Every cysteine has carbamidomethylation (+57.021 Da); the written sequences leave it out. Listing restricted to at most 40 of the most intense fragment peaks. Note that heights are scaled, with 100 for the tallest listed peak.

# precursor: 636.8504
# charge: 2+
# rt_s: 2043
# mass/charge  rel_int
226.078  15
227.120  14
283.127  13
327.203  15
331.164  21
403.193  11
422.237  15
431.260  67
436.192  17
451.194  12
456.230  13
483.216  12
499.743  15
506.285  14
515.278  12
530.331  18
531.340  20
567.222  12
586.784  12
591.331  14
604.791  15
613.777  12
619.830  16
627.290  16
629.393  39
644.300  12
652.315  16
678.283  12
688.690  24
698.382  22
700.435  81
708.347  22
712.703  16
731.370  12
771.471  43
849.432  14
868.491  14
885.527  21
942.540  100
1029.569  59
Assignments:
m/z 431.260: y4
m/z 530.331: y5 +V
m/z 629.393: y6 +V
m/z 700.435: y7 +A
m/z 771.471: y8 +A
m/z 885.527: y9 +N
m/z 942.540: y10 +G
m/z 1029.569: y11 +S
m/z 515.278: y11^2
m/z 331.164: b4
m/z 644.300: b8
m/z 868.491: y9-NH3
m/z 506.285: y11-H2O^2
m/z 327.203: int(AVVG)
Likeliest peptide: GSVSGNAAVVGNLK
Chance of being right: 0.99
Calculated mass: 1271.6834 Da
Bonds covered: 8 of 13
Measured neutral mass: 1271.686 Da

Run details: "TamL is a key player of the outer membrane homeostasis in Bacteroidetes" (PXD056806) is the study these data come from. The sample was sourced from Flavobacterium johnsoniae. The protease used was trypsin. Spectrometer: timsTOF Pro.